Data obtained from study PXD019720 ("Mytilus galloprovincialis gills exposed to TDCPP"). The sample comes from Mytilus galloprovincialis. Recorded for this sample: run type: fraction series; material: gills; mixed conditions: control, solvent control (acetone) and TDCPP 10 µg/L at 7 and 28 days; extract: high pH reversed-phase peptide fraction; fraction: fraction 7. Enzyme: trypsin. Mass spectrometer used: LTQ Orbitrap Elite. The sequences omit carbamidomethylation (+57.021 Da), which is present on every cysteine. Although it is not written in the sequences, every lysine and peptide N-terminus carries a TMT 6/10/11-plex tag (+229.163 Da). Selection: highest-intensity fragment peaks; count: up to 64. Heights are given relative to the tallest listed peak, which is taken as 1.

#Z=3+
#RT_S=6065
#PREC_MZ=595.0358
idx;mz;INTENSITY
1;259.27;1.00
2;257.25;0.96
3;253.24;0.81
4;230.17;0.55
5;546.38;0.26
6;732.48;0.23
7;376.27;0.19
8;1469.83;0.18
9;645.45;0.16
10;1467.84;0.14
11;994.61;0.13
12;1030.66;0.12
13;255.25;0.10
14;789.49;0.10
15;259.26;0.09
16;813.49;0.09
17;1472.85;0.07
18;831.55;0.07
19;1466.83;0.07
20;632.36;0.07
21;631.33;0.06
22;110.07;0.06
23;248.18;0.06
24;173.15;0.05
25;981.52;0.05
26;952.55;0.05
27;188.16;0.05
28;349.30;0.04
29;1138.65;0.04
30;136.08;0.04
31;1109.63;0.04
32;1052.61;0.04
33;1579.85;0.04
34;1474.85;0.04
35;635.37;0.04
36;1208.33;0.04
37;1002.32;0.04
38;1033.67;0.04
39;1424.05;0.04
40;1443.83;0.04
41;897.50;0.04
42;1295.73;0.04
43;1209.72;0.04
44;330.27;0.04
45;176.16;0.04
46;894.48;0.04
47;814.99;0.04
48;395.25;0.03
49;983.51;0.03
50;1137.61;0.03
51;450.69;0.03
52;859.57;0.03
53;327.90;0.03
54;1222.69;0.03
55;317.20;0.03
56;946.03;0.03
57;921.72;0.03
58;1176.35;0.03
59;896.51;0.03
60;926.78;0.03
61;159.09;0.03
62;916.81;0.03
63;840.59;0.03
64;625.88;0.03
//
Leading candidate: SKDYVSVGLK 99%
Modified residues: only the fixed ones; Elemental formula: C73[13C]12H142N15[15N]3O22; Precursor error: -0.2 ppm; Backbone bonds with an ion: 8 of 9; Protein: Heparan sulfate proteoglycan 2 (Perlecan) (MGAL_10B066868, A0A8B6E7A6); Residues the ladder does not order: G8-L9
What each peak is:
immonium Y	136.08
whole tag	230.17
b1+	317.20
y1+	376.27
b3++	395.25
y3+	546.38
y4+	645.45
y5+	732.48
b3+	789.49
y6+	831.55
b4+	952.55
y7+	994.61
y8+	1109.63
b6+	1138.65